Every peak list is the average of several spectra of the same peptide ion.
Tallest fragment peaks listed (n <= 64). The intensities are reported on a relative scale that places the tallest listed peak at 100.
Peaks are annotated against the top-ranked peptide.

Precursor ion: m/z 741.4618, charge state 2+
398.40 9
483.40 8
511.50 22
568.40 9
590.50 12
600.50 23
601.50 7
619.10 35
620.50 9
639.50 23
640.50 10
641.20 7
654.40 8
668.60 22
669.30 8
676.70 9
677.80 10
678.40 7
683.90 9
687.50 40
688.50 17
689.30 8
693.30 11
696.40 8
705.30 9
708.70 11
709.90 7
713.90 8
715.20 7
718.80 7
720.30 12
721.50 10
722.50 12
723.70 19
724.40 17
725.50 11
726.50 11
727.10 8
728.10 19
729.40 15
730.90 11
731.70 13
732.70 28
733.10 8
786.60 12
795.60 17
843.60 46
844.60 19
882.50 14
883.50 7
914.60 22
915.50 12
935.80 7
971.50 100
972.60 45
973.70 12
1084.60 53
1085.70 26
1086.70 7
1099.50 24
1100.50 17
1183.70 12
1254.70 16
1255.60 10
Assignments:
y6: 600.50
y7: 687.50
y8: 786.60
y9: 843.60
y10: 914.60
y11: 971.50
y12: 1084.60
y13: 1183.70
y14: 1254.70
b4: 398.40
b5: 511.50
b6: 568.40
b7: 639.50
b8: 696.40
b9: 795.60
b10: 882.50
b15++: 654.40
y14-H2O++: 619.10
b8-H2O: 678.40
a5: 483.40
p-H2O++: 732.70
y6 13C: 601.50
b7 13C: 640.50
y7 13C: 688.50
y9 13C: 844.60
b10 13C: 883.50
y10 13C: 915.50
y11 13C: 972.60
y12 13C: 1085.70
y14 13C: 1255.60
Proposed sequence: KVAVIGAGVSGLAAIR
Estimated confidence: 99%
Mods: none | Calculated monoisotopic mass: 1480.9089 Da | Matched intensity: 63% | Organism: Rattus norvegicus | Order taken from the database: K1-V2, G11-I15

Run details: In terms of species, the sample is from Rattus norvegicus. Fragmentation = CID. The fragment scans are low resolution (about ±0.5 m/z).